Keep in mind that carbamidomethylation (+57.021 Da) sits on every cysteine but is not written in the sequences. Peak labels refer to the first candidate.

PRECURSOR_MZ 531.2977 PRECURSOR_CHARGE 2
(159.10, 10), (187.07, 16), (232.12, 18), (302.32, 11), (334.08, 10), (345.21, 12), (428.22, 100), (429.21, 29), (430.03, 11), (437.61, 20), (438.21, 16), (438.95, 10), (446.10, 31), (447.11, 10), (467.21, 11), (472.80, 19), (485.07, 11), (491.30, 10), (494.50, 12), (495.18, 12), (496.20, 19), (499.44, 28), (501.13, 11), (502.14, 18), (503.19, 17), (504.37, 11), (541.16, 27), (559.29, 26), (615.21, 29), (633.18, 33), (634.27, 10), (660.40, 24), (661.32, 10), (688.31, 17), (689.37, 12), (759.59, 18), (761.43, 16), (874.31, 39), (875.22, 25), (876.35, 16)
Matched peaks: 232.12 y2, 345.21 y3, 446.10 y4, 559.29 y5, 660.40 y6, 761.43 y7, 438.21 y8^2, 187.07 b2, 428.22 y4-18, 159.10 a2, 447.11 y4 M+1, 661.32 y6 M+1
Assignment: VSNTTLTLGR (confidence 0.99)
Elemental formula: C44H80N14O16; Calculated monoisotopic mass: 1060.5877 Da; Precursor mass error: -6.4 ppm; Explained intensity: 37%; Bonds covered: 7 of 9; Protein: Glycine-glutamate dipeptide porin (opdP, Q88PG7); Species: Pseudomonas putida; Measured neutral mass: 1060.581 Da; Order not fixed by the main ion series: V1-S2, G9-R10

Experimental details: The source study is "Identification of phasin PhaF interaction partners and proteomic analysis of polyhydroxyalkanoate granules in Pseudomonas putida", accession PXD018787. In terms of species, the sample is from Pseudomonas putida KT2440. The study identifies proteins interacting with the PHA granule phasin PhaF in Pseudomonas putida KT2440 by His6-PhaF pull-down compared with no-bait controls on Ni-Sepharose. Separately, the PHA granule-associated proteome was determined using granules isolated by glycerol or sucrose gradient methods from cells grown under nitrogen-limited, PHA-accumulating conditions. Conditions of this sample: strain: KT2440; material: PHA granules; medium: M63 nitrogen-limited minimal medium with 15 mM sodium octanoate; time: 24 hours; extract: glycerol gradient granule isolation. Protease for the digest: trypsin. Data were collected with CID fragmentation on LTQ Orbitrap Velos. MS2 resolution: low (0.5 m/z tolerance).